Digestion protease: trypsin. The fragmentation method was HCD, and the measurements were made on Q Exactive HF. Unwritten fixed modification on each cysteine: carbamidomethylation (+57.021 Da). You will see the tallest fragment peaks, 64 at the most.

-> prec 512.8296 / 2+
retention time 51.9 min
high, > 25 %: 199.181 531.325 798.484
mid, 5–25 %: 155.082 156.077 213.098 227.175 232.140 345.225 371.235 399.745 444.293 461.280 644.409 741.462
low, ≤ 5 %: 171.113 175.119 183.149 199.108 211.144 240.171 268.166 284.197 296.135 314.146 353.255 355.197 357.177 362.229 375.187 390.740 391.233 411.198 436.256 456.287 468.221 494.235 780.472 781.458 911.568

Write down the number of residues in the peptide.
10 amino acid residues.

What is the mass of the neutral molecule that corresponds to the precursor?
1023.645 Da [(m/z − 1.00728) × 2].

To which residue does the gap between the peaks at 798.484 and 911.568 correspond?
gap=113.084; residue=leucine or isoleucine (L/I); residue mass=113.084

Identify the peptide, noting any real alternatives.
LIGPLSVIGR (0.99)

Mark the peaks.
- internal-GP, 155.082
- internal-IG, 171.113
- y1, 175.119
- internal-PL-CO, 183.149
- a2, 199.181
- internal-PL, 211.144
- b2, 227.175
- y2, 232.140
- internal-IGP, 268.166
- b3, 284.197
- y3, 345.225
- internal-GPLS, 355.197
- y7-H2O²⁺, 362.229
- y7²⁺, 371.235
- y8-H2O²⁺, 390.740
- y8-NH3²⁺, 391.233
- y8²⁺, 399.745
- y4, 444.293
- y9²⁺, 456.287
- y5, 531.325
- y6, 644.409
- y7, 741.462
- y8-H2O, 780.472
- y8-NH3, 781.458
- y8, 798.484
- y9, 911.568

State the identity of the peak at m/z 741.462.
Ion y7 is the peak at m/z 741.462: the last 7 residues (PLSVIGR), charge 1+.

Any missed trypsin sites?
There are none.